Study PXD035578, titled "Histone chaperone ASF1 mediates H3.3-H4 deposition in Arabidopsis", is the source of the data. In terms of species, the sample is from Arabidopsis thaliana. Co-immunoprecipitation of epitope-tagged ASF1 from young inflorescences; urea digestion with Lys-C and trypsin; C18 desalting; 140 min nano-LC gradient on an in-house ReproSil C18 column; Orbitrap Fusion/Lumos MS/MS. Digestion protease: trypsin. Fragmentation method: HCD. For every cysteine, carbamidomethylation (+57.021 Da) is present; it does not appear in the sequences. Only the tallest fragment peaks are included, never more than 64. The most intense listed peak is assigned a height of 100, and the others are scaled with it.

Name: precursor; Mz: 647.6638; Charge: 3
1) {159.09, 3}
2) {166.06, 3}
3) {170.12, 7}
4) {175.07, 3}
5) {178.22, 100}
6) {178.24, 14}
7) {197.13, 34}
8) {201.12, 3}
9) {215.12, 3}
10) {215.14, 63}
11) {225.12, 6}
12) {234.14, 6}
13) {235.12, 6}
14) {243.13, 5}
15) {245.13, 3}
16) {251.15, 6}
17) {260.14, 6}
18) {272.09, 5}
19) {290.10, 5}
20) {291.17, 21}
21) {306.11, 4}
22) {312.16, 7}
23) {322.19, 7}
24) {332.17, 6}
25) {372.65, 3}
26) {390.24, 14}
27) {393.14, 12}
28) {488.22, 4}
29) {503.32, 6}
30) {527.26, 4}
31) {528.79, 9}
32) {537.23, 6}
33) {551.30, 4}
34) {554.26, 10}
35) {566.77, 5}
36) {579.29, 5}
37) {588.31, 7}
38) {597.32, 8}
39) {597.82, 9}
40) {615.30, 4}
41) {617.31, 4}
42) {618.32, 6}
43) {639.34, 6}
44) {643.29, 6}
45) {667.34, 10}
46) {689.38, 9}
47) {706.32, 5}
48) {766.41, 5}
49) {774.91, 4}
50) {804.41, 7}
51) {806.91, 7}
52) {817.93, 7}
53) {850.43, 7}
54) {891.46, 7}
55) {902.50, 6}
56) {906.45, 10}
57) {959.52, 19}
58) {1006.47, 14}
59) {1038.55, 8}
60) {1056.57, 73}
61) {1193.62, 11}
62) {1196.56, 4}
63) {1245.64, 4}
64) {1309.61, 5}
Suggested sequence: EISSM(ox)AIHPGGDNLIVGSK
Confidence in the match: 0.99
Not ruled out: none
Calculated mass: 1939.9673 Da
Error: +1.2 ppm
Explained intensity: 50%
Cleavages seen: 10 of 18
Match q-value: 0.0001
Stretches of unproven order: E1-I2, S3-M5, A6-I7, G11-L14, S18-K19
Fragment annotation: 175.07 (int. SS), 201.12 (int. IS), 215.14 (a(2)), 225.12 (b(2)-H2O), 234.14 (y(2)), 235.12 (int. HP), 243.13 (b(2)), 251.15 (int. IH), 291.17 (y(3)), 306.11 (int. SM(ox)A), 312.16 (b(3)-H2O), 322.19 (int. AIH), 390.24 (y(4)), 393.14 (int. SSM(ox)A), 503.32 (y(5)), 528.79 (y(11)²⁺), 554.26 (int. PGGDNL), 588.31 (y(12)-H2O²⁺), 597.32 (y(12)²⁺), 597.82 (y(12)²⁺ iso1), 689.38 (y(14)²⁺), 902.50 (y(9)), 959.52 (y(10)), 1038.55 (y(11)-H2O), 1056.57 (y(11)), 1193.62 (y(12))